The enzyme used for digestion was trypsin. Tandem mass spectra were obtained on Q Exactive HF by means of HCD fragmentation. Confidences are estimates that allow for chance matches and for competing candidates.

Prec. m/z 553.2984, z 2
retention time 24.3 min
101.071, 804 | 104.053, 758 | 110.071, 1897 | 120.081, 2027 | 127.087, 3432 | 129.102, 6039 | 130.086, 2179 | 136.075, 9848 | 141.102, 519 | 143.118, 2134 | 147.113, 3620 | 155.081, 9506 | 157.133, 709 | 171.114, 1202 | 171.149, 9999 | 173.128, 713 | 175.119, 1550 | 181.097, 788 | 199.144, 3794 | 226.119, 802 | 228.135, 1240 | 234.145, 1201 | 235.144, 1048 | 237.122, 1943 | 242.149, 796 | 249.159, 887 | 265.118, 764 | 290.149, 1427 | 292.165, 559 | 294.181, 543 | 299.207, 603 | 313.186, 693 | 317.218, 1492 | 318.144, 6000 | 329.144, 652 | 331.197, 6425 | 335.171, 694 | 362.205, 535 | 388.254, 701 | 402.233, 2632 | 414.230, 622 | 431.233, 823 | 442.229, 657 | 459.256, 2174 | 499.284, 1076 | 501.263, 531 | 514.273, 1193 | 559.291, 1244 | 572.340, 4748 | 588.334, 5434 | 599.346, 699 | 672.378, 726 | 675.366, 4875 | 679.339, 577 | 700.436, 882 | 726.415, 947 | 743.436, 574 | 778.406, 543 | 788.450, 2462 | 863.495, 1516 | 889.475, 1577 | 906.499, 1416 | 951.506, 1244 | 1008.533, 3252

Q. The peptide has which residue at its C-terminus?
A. The residue is lysine (K).

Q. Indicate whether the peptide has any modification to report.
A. None.

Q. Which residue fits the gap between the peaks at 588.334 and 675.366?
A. The separation is 87.032, consistent with serine (S) at residue mass 87.032.

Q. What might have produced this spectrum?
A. PGYLSPSSGLK
Certainty: very high
Close rivals: none

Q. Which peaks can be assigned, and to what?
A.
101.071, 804 [none] | 104.053, 758 [none] | 110.071, 1897 [none] | 120.081, 2027 [none] | 127.087, 3432 [a(2)] | 129.102, 6039 [y(1)-18] | 130.086, 2179 [y(1)-17] | 136.075, 9848 [immonium Y] | 141.102, 519 [none] | 143.118, 2134 [internal GL-28] | 147.113, 3620 [y(1)] | 155.081, 9506 [b(2)] | 157.133, 709 [none] | 171.114, 1202 [internal GL] | 171.149, 9999 [none] | 173.128, 713 [none] | 175.119, 1550 [none] | 181.097, 788 [none] | 199.144, 3794 [none] | 226.119, 802 [none] | 228.135, 1240 [none] | 234.145, 1201 [none] | 235.144, 1048 [none] | 237.122, 1943 [none] | 242.149, 796 [none] | 249.159, 887 [none] | 265.118, 764 [none] | 290.149, 1427 [a(3)] | 292.165, 559 [none] | 294.181, 543 [none] | 299.207, 603 [y(3)-18] | 313.186, 693 [none] | 317.218, 1492 [y(3)] | 318.144, 6000 [b(3)] | 329.144, 652 [internal PSSG] | 331.197, 6425 [none] | 335.171, 694 [none] | 362.205, 535 [none] | 388.254, 701 [none] | 402.233, 2632 [none] | 414.230, 622 [none] | 431.233, 823 [none] | 442.229, 657 [internal PSSGL] | 459.256, 2174 [none] | 499.284, 1076 [none] | 501.263, 531 [none] | 514.273, 1193 [none] | 559.291, 1244 [none] | 572.340, 4748 [none] | 588.334, 5434 [y(6)] | 599.346, 699 [none] | 672.378, 726 [none] | 675.366, 4875 [y(7)] | 679.339, 577 [none] | 700.436, 882 [none] | 726.415, 947 [none] | 743.436, 574 [none] | 778.406, 543 [none] | 788.450, 2462 [y(8)] | 863.495, 1516 [none] | 889.475, 1577 [none] | 906.499, 1416 [none] | 951.506, 1244 [y(9)] | 1008.533, 3252 [y(10)]

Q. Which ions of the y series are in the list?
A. y1, y3, y6, y7, y8, y9 and y10.